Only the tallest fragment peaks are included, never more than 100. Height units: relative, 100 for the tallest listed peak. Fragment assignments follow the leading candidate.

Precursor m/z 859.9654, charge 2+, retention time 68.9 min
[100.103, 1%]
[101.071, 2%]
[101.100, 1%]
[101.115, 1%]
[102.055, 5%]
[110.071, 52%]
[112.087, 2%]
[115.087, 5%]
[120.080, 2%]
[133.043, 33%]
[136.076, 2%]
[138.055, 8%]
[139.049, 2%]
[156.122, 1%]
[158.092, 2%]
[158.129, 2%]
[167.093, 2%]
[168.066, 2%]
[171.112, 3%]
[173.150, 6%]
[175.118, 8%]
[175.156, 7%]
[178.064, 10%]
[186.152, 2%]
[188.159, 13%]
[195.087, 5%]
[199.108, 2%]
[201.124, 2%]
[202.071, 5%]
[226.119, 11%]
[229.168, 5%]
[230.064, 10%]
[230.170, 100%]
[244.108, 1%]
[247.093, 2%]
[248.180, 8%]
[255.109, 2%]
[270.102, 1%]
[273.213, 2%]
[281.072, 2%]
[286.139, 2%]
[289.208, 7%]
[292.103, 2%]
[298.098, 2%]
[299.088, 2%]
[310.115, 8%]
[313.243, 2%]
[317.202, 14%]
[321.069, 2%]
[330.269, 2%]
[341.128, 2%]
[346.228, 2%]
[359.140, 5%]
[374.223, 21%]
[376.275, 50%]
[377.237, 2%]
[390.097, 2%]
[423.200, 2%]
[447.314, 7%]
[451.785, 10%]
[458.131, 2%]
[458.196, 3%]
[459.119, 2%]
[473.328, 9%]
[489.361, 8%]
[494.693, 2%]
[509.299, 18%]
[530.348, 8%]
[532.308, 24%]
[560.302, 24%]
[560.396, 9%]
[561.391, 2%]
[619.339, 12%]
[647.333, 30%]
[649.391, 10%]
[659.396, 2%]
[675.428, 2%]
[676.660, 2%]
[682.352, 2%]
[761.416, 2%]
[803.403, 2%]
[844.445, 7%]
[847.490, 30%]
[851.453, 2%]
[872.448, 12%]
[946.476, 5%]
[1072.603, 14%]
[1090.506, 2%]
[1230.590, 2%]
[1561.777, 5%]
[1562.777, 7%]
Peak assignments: 376.28 y1 +K[TMT6plex]; 489.36 y2 +I; 649.39 y3 +C[Carbamidomethyl]; 847.49 y5 +PT; 1072.60 y7 +PQ; 317.20 b1 +[TMT6plex]-S; 374.22 b2 +G; 560.30 b3 +W; 647.33 b4 +S; 872.45 b6 +PQ; 1230.59 b9 +PTC[Carbamidomethyl]; 289.21 a1; 346.23 a2; 532.31 a3; 619.34 a4; 851.45 p-NH3++; 341.13 int PTC[Carbamidomethyl]-H2O; 359.14 int PTC[Carbamidomethyl]; 101.07 imm(Q); 133.04 imm(C(cam)); 230.17 intact tag
Sequence: [TMT6plex]-SGWSPQPTC[Carbamidomethyl]IK[TMT6plex] (confidence 99%)
Calculated monoisotopic mass: 1717.9227 Da | Precursor error: -3.8 ppm | Matched intensity: 55% | Protein match: Sushi domain-containing protein (CFH, A0ABI7ZF47) | Residues: 497-507 | Taxon: Felis catus | Order taken from the database: P5-Q6, P7-T8

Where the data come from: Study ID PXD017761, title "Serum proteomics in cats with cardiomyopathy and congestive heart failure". The sample comes from Felis catus. Sample details: material: serum. The sample was digested using trypsin. Tandem mass spectra were obtained on Q Exactive.